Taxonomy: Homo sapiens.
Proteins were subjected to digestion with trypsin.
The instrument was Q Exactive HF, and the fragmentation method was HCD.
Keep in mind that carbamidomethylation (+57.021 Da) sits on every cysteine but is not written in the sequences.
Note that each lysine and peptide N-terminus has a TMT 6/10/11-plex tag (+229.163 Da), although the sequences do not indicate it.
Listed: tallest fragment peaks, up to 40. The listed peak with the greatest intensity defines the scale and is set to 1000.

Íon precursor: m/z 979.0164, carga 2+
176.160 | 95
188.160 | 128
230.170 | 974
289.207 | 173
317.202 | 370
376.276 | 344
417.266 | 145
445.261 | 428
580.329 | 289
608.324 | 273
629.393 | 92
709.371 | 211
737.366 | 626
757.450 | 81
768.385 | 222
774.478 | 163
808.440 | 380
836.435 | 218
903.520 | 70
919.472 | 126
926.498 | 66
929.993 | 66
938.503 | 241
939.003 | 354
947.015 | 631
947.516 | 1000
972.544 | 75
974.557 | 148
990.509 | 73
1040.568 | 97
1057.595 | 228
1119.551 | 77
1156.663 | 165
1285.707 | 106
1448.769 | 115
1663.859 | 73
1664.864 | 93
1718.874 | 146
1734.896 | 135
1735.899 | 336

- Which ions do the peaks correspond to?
  y1+ 376.276, y4+ 774.478, y5+ 903.520, y6+ 974.557, b1+ 317.202, b2+ 445.261, b3+ 608.324, b4+ 737.366, b5+ 836.435, y3-NH3+ 629.393, y4-NH3+ 757.450, y7-CH4SO+ 1057.595, y8-CH4SO+ 1156.663, y9-CH4SO+ 1285.707, y10-CH4SO+ 1448.769, b6-CH4SO+ 919.472, b7-CH4SO+ 990.509, b8-CH4SO+ 1119.551, a1+ 289.207, a2+ 417.266, a3+ 580.329, a4+ 709.371, a5+ 808.440, precursor-CH4SO++ 947.015, intact tag 230.170, precursor-CH4SO++ isotope 947.516

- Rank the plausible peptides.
  SQYEVM[+15.9949]AEQNRK (99%)

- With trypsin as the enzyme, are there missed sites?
  1 altogether: after R11.

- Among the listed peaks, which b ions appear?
  b1, b2, b3, b4 and b5.

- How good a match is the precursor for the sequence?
  Against the calculated m/z of 979.0143, the error is +2.1 ppm.

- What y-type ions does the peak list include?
  y1, y4, y5 and y6.